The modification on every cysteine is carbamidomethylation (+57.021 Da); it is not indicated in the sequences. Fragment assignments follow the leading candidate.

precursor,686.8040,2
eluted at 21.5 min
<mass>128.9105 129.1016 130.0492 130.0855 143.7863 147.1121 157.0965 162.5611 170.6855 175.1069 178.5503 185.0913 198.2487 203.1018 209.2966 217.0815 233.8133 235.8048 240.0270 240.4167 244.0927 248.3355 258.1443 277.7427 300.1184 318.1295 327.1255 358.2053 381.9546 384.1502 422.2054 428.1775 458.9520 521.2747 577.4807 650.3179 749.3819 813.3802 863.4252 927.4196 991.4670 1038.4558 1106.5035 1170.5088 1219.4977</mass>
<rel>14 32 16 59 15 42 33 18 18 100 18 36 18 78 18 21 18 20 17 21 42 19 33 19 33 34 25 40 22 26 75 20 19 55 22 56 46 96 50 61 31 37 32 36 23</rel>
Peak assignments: 147.11 y1 +K | 422.21 y3 +M[Oxidation]Q | 521.27 y4 +V | 650.32 y5 +E | 813.38 y6 +Y | 927.42 y7 +N | 1170.51 y9 +DQ | 203.10 b2 +TT | 318.13 b3 +D | 129.10 y1-H2O | 130.09 y1-NH3 | 258.14 y2-NH3 | 358.21 y3-CH4SO | 749.38 y6-CH4SO | 863.43 y7-CH4SO | 1038.46 y8-NH3 | 1106.50 y9-CH4SO | 185.09 b2-H2O | 300.12 b3-H2O | 428.18 b4-H2O | 175.11 a2 | 217.08 int TD | 244.09 int DQ
Likeliest peptide: TTDQNYEVM[Oxidation]QK
Estimated confidence: confident
Molecular formula: C56H89N15O23S
Calculated monoisotopic mass: 1371.5976 Da
Backbone bonds with an ion: 8 of 10
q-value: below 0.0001
Source protein: Dihydropteroate synthase (Fjoh_3497, A5FE55)
Taxon: Flavobacterium johnsoniae
Neutral mass: 1371.593 Da

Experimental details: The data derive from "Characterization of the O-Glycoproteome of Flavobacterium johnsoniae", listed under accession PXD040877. The sample was obtained from Flavobacterium johnsoniae UW101. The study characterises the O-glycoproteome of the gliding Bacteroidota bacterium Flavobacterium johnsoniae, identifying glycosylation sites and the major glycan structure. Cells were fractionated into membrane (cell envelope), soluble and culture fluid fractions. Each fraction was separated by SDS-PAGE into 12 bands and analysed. Recorded for this sample: strain: UW101; extract: SDS-PAGE gel bands, trypsin digest. The digestion used trypsin. Mass spectrometer used: Orbitrap Fusion Lumos.